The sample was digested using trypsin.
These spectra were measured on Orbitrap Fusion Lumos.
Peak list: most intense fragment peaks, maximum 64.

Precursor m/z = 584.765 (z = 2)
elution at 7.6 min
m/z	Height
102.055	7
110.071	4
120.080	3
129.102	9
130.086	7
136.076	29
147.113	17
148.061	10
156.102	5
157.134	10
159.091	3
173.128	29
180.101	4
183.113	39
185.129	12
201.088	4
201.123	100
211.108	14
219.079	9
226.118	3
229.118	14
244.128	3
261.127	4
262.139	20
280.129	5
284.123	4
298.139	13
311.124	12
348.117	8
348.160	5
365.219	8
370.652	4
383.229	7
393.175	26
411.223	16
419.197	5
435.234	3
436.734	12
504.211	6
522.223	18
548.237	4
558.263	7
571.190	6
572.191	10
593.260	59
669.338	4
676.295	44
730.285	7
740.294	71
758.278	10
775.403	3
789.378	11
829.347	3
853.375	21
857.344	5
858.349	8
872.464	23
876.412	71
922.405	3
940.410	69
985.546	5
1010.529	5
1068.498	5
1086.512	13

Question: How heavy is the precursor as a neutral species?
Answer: (m/z − 1.00728) × 2 = 1167.515 Da.

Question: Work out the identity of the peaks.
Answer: 147.113 [y1]; 262.139 [y2]; 522.223 [y4]; 593.260 [y5]; 740.294 [y6]; 370.652 [y6 2+]; 853.375 [y7]; 940.410 [y8]; 229.118 [b2]; 129.102 [y1-H2O]; 130.086 [y1-NH3]; 244.128 [y2-H2O]; 504.211 [y4-H2O]; 676.295 [y6-CH4SO]; 789.378 [y7-CH4SO]; 876.412 [y8-CH4SO]; 922.405 [y8-H2O]; 211.108 [b2-H2O]; 298.139 [b3-H2O]; 411.223 [b4-H2O]; 558.263 [b5-H2O]; 102.055 [a1]; 201.123 [a2]; 201.088 [AE internal]; 219.079 [M[Oxidation]A internal]; 261.127 [LM[Oxidation] internal]; 348.160 [SLM[Oxidation] internal]; 419.197 [SLM[Oxidation]A internal]

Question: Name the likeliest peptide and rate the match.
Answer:
1. EVSLM[Oxidation]AEMDK [0.99]

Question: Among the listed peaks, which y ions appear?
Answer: y1, y2, y4, y5, y6, y7 and y8.

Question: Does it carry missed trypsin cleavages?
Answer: Zero.